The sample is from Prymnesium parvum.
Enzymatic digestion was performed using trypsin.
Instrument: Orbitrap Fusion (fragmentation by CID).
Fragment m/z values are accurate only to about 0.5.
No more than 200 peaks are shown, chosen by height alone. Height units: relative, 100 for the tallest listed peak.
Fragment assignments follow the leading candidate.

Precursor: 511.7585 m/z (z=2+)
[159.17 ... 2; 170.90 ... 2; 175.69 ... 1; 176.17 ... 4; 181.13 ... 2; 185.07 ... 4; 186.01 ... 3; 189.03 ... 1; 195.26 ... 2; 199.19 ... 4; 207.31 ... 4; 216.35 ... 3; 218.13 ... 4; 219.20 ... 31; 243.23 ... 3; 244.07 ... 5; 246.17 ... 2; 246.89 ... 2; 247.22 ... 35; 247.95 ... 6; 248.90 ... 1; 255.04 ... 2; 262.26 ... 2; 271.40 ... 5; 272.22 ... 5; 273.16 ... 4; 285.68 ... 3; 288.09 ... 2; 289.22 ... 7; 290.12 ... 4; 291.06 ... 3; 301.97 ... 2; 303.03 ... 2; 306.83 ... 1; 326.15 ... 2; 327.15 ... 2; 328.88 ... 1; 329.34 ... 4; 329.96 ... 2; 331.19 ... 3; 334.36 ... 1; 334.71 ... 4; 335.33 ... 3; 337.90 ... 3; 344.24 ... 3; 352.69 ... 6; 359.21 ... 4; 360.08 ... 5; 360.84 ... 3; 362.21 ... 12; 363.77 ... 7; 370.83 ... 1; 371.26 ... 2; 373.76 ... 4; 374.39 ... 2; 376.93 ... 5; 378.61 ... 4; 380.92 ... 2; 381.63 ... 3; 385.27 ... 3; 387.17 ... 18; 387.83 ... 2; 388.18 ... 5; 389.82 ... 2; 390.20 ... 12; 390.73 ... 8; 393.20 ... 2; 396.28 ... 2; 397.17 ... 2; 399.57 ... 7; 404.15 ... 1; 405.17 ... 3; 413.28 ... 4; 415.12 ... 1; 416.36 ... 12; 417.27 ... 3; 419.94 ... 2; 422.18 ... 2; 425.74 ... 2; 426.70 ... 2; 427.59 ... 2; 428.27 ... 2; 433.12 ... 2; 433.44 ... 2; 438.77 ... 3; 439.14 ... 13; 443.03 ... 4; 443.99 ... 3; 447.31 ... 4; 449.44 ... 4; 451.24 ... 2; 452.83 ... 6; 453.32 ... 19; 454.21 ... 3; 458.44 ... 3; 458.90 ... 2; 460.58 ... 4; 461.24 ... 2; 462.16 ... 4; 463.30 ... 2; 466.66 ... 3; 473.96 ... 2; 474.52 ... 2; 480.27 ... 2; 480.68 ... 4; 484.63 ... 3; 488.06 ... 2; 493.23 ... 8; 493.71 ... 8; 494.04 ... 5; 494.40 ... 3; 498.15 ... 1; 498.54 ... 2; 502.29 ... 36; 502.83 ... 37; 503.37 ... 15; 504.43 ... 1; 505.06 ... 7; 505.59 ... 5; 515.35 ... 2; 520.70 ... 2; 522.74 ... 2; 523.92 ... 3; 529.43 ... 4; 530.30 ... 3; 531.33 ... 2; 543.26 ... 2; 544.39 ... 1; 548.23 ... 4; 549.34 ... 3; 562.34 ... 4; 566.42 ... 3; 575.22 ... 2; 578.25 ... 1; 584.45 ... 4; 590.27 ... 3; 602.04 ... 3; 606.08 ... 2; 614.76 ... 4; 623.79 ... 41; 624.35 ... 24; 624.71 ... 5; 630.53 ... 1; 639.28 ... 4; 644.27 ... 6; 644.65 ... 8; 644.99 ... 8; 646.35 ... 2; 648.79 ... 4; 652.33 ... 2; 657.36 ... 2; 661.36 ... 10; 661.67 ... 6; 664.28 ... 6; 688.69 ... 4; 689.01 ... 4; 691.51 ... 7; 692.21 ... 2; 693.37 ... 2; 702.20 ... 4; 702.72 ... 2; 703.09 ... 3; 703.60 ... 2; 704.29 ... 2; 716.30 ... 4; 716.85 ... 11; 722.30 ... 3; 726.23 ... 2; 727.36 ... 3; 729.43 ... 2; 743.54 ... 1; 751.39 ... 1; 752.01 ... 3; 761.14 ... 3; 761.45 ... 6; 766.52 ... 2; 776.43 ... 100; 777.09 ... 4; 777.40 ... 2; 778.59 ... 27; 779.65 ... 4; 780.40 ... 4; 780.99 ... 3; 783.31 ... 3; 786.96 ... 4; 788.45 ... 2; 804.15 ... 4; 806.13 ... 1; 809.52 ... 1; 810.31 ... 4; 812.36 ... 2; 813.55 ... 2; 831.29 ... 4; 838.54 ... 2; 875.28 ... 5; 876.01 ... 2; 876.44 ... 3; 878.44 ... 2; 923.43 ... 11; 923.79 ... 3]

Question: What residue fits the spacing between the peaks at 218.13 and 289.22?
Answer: Observed difference: 71.09. Matching residue: alanine (A). Residue mass: 71.04.

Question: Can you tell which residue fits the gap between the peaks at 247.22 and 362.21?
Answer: Gap 114.99: aspartate (D), residue mass 115.03.

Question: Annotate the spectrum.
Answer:
  218.13 y2 +AK
  289.22 y3 +A
  661.36 y7
  776.43 y8 +D
  923.43 y9 +F
  247.22 b2 +VF
  362.21 b3 +D
  562.34 b5 +AE
  453.32 y9-H2O(2+)
  344.24 b3-H2O
  219.20 a2
  502.83 p-H2O(2+)

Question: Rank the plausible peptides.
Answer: VFDAETAAAK
Match probability: 0.99
Alternative assignments: n/a

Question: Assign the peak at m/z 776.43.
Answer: That peak, m/z 776.43, is y8: the last 8 residues (DAETAAAK), charge 1+.

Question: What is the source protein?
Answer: Uncharacterized protein (AB1Y20_001093, A0AB34JCY3), residues 660 to 669.

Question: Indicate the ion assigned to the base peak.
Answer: The ion at m/z 776.43 is y8, corresponding to the last 8 residues (DAETAAAK), charge 1+.